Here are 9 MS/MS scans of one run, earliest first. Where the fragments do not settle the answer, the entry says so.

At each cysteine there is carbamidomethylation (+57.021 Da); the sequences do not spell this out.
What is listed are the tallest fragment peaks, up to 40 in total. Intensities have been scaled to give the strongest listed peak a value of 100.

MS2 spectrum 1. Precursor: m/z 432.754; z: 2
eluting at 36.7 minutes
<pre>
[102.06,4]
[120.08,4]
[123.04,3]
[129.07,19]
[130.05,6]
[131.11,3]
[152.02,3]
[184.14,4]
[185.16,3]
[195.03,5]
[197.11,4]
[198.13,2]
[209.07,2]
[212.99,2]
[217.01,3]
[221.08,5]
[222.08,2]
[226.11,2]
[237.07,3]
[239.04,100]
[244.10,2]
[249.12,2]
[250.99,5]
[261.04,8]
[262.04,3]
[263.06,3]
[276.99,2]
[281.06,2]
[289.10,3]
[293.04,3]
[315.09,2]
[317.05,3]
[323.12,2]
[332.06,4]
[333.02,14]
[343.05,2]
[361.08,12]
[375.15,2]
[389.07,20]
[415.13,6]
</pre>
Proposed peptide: no reliable match

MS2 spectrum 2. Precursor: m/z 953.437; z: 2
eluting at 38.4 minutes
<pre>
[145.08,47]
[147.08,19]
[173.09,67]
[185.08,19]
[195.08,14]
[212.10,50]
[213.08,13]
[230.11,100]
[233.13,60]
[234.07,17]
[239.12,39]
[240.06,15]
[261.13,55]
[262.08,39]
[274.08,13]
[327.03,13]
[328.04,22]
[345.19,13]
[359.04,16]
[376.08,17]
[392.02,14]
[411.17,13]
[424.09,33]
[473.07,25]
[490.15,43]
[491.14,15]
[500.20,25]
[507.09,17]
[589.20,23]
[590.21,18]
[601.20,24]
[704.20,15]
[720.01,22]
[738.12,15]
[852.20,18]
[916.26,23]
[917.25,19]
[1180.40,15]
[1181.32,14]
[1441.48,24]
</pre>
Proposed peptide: TATKPYYTM(+15.99)EDVNNDK, confident, 99%
Assignments: a2 145.08; y1 147.08; b2 173.09; b3 274.08; y3-17 359.04; y3 376.08; y4-17 473.07; y4 490.15; y4+i 491.14; y5 589.20; y6 or y11(2+) 704.20

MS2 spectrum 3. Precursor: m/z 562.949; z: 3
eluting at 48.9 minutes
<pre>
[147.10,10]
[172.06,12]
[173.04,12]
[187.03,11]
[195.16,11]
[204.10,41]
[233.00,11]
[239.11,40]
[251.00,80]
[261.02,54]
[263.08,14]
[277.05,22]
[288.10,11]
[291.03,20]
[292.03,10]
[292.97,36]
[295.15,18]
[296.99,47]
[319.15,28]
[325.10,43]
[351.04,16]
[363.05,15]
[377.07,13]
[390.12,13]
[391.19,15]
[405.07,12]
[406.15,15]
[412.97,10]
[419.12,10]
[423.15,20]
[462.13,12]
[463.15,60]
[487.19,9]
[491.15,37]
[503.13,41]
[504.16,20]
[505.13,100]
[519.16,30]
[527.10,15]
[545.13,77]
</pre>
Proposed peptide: GANSGHVGFVNGVTADGK, probable, 90%
Assignments: y1 147.10; y2 204.10; y3 319.15; y4 390.12; y5 491.15

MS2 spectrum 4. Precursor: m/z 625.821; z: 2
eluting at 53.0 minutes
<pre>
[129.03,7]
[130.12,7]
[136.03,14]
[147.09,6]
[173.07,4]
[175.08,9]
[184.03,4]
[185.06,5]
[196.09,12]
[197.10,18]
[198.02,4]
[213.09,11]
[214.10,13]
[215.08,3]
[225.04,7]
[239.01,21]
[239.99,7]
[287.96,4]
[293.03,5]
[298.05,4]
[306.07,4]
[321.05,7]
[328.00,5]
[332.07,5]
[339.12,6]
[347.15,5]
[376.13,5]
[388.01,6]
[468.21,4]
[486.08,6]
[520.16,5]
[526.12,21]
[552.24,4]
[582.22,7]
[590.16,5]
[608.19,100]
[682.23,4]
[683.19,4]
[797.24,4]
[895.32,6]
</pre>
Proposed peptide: QLDPDYTASIK, probable, 90%
Assignments: y1-18 129.03; y1-17 130.12; imm(Y) 136.03; y1 147.09; a2 214.10; b2-17 225.04; b3-18 339.12; y3 347.15; b5-17 552.24; y6 682.23

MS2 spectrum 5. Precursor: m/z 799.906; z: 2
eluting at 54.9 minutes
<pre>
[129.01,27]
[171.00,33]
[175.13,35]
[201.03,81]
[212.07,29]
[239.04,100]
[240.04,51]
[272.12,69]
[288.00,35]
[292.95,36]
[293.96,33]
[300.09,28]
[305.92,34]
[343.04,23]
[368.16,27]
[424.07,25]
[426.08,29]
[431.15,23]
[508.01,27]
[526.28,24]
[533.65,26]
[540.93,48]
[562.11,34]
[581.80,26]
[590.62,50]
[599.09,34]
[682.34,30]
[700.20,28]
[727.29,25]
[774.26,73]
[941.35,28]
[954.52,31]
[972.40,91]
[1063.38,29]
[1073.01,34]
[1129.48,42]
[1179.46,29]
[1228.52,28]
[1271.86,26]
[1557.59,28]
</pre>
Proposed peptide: (-17.03)-QQQTGTPTPVQFQR, probable, 90%
Assignments: y1 175.13; a2 212.07; b3 368.16; b5-18 508.01; b5 526.28; y6 774.26; y8 972.40

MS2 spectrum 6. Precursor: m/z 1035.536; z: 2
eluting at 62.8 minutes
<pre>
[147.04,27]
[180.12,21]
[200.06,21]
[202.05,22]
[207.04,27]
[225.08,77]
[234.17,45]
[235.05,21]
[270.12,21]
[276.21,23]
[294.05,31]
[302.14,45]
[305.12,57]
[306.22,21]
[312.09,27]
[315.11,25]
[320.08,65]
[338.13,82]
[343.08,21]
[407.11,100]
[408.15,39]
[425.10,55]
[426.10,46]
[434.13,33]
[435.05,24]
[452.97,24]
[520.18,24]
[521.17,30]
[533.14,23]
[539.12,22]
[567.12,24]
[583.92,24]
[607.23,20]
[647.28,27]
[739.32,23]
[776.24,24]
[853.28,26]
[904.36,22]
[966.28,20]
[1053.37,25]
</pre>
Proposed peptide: LSHSISNLSNIQENVEASK, confident, 99%
Assignments: y1 147.04; y2 234.17; y3 305.12; b3-18 320.08; b3 338.13; b4-18 407.11; b4-18+i 408.15; b4 425.10; y4 434.13; b5-18 520.18; y5 533.14; b11(2+) 583.92; b6-18 607.23; y6 647.28; b7 739.32; y7 776.24; y8 904.36; b10 1053.37

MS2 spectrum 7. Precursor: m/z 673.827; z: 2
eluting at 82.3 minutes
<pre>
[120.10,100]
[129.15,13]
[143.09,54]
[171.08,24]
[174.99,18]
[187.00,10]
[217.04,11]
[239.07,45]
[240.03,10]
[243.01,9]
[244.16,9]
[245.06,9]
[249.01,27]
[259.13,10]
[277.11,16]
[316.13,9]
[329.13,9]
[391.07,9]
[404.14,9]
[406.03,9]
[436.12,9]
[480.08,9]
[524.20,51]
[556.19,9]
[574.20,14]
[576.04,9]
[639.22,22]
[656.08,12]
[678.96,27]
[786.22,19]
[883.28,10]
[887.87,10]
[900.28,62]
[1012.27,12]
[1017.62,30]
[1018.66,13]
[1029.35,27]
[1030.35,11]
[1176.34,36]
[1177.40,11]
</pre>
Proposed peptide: AVFENFDTFTR, confident, 99%
Assignments: imm(F) 120.10; a2 143.09; b2 171.08; y1 174.99; y2-17 259.13; y3-17 406.03; y4 524.20; y5 639.22; y6 786.22; y7-17 883.28; y7 900.28; y8-17 1012.27; y8 1029.35; y8+i 1030.35; y9 1176.34; y9+i 1177.40

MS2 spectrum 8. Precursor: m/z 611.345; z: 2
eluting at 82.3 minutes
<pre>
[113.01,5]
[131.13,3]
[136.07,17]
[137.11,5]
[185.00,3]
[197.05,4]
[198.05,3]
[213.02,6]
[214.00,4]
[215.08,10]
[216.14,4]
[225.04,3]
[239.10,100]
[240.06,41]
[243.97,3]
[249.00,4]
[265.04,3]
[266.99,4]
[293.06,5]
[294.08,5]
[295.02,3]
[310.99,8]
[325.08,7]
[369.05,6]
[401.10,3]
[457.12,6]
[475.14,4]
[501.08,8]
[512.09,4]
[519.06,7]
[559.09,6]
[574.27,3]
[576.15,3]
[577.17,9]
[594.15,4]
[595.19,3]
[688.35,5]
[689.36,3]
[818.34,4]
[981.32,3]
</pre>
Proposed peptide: ELYELVQSIK, possible, 60% or none of these, possible, 40%
Assignments: imm(Y) 136.07; a2 215.08; b2-18 225.04; y4 475.14; y5 574.27

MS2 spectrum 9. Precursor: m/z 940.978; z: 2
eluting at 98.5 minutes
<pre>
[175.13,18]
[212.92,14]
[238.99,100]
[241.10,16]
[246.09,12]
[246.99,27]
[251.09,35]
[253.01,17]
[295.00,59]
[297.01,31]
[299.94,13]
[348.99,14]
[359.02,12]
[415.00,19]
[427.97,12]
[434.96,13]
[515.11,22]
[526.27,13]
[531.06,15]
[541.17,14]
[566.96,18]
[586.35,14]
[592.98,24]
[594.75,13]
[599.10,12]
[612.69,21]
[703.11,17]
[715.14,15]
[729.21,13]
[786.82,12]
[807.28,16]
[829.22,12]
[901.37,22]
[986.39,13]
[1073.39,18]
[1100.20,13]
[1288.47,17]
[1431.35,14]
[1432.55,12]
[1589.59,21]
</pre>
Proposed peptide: QYGTESQTASIEALVQR, probable, 90%
Assignments: y1 175.13; b3 348.99; y4 515.11; y5 586.35; y11-18(2+) 599.10; y6 715.14; y9 986.39; y13 1431.35; y15 1589.59

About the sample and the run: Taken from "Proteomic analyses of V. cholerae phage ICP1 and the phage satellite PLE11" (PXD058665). Species in the dataset: Vibrio cholerae O1 biovar El Tor str. N16961 and Vibrio phage ICP1_2006_E. Sample conditions: strain: ICP1_2006_Dha_E deltaCRISPR deltacas2-3; material: purified ICP1 virions; genotype: PLE-negative host; treatment: infection with ICP1_2006_Dha_E deltaCRISPR deltacas2-3 at MOI 2.5. Digestion: trypsin. Fragmentation by HCD; spectra measured on Orbitrap Fusion Lumos. The fragment scans are low resolution (about ±0.5 m/z).